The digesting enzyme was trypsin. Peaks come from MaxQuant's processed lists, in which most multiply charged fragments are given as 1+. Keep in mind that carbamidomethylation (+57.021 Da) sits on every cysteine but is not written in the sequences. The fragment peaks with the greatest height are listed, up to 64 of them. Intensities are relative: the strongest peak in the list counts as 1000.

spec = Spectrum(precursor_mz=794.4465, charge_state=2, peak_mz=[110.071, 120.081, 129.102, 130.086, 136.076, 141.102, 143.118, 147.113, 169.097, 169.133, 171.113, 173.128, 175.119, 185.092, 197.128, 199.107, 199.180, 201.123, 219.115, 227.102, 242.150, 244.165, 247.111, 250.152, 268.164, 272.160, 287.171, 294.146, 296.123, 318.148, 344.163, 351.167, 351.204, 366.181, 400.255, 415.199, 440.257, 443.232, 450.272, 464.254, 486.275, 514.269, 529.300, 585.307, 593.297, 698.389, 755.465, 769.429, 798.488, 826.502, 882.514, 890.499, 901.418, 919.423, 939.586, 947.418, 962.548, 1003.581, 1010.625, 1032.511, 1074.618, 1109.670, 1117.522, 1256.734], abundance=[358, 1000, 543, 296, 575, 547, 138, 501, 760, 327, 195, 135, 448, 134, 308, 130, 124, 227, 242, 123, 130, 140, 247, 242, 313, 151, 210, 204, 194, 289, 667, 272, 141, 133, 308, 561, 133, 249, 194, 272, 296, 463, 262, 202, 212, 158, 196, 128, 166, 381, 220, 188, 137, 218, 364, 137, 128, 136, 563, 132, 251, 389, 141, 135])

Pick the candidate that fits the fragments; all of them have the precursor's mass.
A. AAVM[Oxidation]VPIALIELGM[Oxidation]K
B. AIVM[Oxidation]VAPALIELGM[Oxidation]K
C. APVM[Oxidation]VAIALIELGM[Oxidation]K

APVM[Oxidation]VAIALIELGM[Oxidation]K, candidate C. Count the b and y ions that match: 12 for A, 9 for B and 16 for C.

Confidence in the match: very high
Peak identities:
y1: 147.113
y2: 294.146
y3: 351.167
y4: 464.254
y5: 593.297
y8: 890.499
y9: 1003.581
y10: 1074.618
b2: 169.097
b3: 268.164
b4: 415.199
b5: 514.269
b6: 585.307
b7: 698.389
b8: 769.429
b9: 882.514
y1-18: 129.102
y1-17: 130.086
y3-64: 287.171
y4-64: 400.255
y7-64: 755.465
y8-64: 826.502
y9-64: 939.586
y10-64: 1010.625
y10-17^2+: 529.300
y12-64: 1256.734
b3-18: 250.152
b4-64: 351.204
b5-64: 450.272
a2: 141.102
a5: 486.275
internal M[Oxidation]VA: 318.148
internal PVM[Oxidation]: 344.163
internal PVM[Oxidation]V: 443.232